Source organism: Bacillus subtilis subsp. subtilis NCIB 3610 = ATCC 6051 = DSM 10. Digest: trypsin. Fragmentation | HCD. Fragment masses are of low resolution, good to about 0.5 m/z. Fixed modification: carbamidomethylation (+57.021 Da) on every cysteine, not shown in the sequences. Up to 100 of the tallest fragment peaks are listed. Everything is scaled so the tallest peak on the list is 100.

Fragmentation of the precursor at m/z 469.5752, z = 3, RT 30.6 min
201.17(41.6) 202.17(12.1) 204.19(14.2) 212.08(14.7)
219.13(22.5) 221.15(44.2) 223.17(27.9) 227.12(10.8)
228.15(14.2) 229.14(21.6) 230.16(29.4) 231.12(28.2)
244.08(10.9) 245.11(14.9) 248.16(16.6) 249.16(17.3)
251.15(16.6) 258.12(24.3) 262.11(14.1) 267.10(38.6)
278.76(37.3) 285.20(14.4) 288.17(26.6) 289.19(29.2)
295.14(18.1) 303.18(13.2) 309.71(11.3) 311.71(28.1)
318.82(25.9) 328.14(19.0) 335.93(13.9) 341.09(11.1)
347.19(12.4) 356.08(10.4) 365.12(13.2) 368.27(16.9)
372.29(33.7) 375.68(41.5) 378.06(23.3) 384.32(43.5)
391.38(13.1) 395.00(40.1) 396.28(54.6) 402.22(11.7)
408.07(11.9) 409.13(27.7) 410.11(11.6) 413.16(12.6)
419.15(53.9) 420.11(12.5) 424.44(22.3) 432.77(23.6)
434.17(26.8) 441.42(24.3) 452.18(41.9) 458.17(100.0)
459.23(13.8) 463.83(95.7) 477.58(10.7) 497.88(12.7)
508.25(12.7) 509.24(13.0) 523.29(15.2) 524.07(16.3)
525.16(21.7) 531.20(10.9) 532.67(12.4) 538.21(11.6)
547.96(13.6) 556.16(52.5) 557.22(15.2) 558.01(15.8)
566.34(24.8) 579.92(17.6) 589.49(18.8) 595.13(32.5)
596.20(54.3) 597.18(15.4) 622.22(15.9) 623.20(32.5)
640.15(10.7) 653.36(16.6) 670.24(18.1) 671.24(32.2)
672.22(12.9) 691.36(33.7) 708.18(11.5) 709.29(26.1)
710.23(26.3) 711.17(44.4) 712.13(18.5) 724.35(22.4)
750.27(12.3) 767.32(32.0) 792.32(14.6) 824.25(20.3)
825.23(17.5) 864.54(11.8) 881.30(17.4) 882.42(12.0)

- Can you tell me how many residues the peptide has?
  11 residues long.

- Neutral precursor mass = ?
  1405.704 Da. Working: subtract the proton mass 1.00728 from the m/z, then multiply by 3.

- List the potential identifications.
  - QFHINPNHMLR (confident, 99%)

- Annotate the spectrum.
  288.17: y2 +LR
419.15: y3 +M
556.16: y4 +H
278.76: y4^2+
670.24: y5 +N
767.32: y6 +P
384.32: y6^2+
881.30: y7 +N
441.42: y7^2+
497.88: y8^2+ +I
566.34: y9^2+ +H
413.16: b3 +QFH
640.15: b5 or y10^2+
463.83: precursor-H2O^3+
420.11: y3 13C
557.22: y4 13C
882.42: y7 13C